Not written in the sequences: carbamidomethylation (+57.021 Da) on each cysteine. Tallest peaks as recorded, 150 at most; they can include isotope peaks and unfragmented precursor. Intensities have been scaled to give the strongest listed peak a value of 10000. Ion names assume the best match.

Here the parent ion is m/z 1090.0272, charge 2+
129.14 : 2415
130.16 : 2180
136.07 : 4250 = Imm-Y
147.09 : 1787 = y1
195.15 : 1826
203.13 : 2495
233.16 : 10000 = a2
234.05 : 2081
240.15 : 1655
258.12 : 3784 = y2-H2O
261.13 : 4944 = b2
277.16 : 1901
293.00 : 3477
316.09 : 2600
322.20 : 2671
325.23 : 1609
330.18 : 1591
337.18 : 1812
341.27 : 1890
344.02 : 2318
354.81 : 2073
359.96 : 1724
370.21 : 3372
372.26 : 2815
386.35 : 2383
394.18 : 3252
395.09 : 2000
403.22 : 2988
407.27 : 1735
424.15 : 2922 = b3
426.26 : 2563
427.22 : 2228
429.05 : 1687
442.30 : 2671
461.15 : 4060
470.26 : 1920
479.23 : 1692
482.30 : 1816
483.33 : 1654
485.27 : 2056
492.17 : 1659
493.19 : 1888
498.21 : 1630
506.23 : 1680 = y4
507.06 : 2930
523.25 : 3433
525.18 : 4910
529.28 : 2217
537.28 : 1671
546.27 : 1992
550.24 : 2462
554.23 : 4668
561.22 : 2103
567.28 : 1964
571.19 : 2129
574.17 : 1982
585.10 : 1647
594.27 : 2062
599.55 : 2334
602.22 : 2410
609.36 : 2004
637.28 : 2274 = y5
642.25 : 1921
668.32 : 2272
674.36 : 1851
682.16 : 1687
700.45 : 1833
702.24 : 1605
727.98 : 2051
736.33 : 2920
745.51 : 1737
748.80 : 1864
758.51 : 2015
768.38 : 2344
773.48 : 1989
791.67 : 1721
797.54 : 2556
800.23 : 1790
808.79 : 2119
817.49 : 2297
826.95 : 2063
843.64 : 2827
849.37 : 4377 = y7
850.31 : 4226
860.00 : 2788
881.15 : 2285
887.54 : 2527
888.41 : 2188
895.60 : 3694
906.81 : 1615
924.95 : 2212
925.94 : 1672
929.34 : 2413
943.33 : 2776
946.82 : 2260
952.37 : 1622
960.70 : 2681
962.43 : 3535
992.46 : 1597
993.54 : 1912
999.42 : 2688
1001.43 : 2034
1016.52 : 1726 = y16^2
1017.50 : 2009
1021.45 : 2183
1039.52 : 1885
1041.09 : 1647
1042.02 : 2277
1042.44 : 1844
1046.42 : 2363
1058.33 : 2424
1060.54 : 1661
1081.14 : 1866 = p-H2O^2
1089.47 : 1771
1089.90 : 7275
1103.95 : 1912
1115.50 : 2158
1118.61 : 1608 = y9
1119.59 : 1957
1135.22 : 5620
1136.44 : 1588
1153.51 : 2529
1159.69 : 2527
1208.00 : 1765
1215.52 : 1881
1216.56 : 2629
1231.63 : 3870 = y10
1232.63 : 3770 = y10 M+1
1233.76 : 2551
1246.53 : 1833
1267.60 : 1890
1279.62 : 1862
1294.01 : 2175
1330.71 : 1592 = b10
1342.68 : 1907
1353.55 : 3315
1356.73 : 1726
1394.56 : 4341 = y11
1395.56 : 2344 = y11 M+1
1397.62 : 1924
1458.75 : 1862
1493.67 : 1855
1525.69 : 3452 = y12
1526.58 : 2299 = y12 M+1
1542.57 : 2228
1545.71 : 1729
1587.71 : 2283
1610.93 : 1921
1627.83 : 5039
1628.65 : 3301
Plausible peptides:
1. FIYETMYILRPDMTEEK (probable)
PTMs: none | Mass error: +1.0 ppm | Matched intensity: 17% | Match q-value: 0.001 | Order not fixed by the main ion series: E4-T5, L9-R10, P11-D12, T14-E16

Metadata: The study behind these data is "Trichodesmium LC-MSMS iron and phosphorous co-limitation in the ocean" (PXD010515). The sample originates from Trichodesmium erythraeum IMS101. Sample details: strain: IMS101. Proteolysis was carried out with trypsin. The experiment used Orbitrap Fusion as its mass spectrometer. MS2 resolution: low (0.5 m/z tolerance).